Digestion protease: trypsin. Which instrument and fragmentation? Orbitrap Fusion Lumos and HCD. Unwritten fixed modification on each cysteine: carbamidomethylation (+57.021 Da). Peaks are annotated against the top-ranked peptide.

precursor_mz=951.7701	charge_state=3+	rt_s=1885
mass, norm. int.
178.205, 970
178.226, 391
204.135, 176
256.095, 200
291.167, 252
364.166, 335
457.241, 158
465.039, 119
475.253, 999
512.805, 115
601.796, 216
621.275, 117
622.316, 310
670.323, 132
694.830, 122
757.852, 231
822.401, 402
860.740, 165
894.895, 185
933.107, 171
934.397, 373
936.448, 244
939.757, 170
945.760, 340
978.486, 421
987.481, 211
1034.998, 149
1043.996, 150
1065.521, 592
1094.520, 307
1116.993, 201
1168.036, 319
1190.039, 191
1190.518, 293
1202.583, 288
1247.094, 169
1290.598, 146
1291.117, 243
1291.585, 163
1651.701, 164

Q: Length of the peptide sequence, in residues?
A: Peptide length = 28 residues.

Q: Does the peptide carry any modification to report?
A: No modifications to list.

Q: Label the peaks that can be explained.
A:
y2: 204.135
b3-H2O: 256.095
y3: 291.167
y5-H2O: 457.241
y5: 475.253
y12++: 601.796
y6: 622.316
y13++: 670.323
y8: 822.401
y25+++: 860.740
b17++: 894.895
y18++: 936.448
p-H2O+++: 945.760
y10: 978.486
y20-H2O++: 1034.998
y20++: 1043.996
y11: 1065.521
y21++: 1094.520
b23++: 1190.039
y12: 1202.583
y24++: 1247.094
y25++: 1290.598

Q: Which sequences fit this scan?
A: GSESGTFTNTKETSSHHSGVAEFPSSGK, high, 99%